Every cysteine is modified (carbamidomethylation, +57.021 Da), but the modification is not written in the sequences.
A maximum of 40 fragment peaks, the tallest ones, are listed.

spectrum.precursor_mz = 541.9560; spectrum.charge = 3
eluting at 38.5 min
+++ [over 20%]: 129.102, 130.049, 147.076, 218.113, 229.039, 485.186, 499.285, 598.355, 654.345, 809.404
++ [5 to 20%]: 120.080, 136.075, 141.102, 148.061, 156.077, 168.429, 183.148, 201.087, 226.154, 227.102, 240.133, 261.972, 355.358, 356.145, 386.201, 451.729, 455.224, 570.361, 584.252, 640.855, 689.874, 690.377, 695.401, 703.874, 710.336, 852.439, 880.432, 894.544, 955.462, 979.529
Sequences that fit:
  KEQIVPKPEEEVAQ 99%
Monoisotopic mass: 1622.8516 Da
Precursor error: -3.3 ppm
Matched intensity: 64%
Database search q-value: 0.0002
Species: Homo sapiens
Neutral mass: 1622.846 Da
Order not shown by the fragments: K1-Q3, K7-E11
Annotation:
  130.049 y1-NH3
  147.076 y1
  201.087 y2-NH3
  218.113 y2
  226.154 internal PK
  227.102 internal PE
  240.133 b2-H2O
  356.145 internal PEE
  386.201 b3
  485.186 internal PEEE
  499.285 b4
  570.361 a5
  584.252 internal PEEEV
  598.355 b5
  654.345 b11++
  695.401 b6
  703.874 b12++
  710.336 internal PKPEEE

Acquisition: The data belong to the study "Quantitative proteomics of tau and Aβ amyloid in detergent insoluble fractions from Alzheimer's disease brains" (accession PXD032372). Taxonomy: Homo sapiens. The sample: material: frontal cortex; clinical group: Alzheimer's disease. Protease for the digest: Lys-N. Instrument and fragmentation method: Orbitrap Eclipse, HCD.